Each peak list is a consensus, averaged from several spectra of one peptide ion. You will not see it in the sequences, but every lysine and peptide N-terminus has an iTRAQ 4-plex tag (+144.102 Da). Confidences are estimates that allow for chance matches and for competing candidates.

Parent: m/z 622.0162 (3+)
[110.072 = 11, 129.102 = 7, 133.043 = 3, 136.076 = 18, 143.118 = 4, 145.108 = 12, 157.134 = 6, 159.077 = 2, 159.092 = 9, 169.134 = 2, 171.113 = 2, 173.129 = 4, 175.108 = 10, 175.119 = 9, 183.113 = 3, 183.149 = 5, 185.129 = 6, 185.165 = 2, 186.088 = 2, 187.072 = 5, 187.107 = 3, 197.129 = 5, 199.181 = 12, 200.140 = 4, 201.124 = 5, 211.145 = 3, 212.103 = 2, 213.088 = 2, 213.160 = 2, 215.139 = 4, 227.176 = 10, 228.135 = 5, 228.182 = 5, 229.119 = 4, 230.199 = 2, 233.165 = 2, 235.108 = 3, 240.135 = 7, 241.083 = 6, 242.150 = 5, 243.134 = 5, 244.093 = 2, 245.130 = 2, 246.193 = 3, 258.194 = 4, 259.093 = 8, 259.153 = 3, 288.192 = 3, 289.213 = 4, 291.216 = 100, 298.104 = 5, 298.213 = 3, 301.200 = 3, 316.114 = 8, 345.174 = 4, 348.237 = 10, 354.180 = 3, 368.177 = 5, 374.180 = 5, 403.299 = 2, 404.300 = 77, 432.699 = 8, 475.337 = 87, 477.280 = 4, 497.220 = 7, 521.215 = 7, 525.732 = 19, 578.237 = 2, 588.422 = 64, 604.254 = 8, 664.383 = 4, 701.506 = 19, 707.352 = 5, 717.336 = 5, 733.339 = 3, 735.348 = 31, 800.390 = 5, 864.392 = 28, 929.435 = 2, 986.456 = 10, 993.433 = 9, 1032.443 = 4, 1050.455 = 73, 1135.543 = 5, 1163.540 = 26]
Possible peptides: {"NDM(+15.99)TLEEGLLLALK": "very high, 99%"}
Modified residues: oxidation on M3
Formula: C76[13C]6H142N18[15N]2O26S
Explained intensity: 74%
Order taken from the database: T4-L5
Fragment assignments:
143.118 int GL-CO
145.108 whole tag
157.134 int LA-CO
159.077 int EG-CO
171.113 int GL
185.129 int LA
187.072 int EG
197.129 int TL-H2O
199.181 int LL-CO
215.139 int TL
227.176 int LL
241.083 int EE-H2O
243.134 int LE
259.093 int EE
259.153 b1
291.216 y1
298.104 int EEG-H2O
298.213 int LLA
316.114 int EEG
374.180 b2
404.300 y2
475.337 y3
521.215 b3
588.422 y4
604.254 b4-H2O
701.506 y5
707.352 a5
717.336 b5-H2O
735.348 b5
800.390 b6-CH4SO
864.392 b6
929.435 b7-CH4SO
986.456 b8-CH4SO
993.433 b7
1032.443 b8-H2O
1050.455 b8
1135.543 a9
1163.540 b9

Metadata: Source organism: Plasmodium falciparum. Precursors were fragmented using HCD.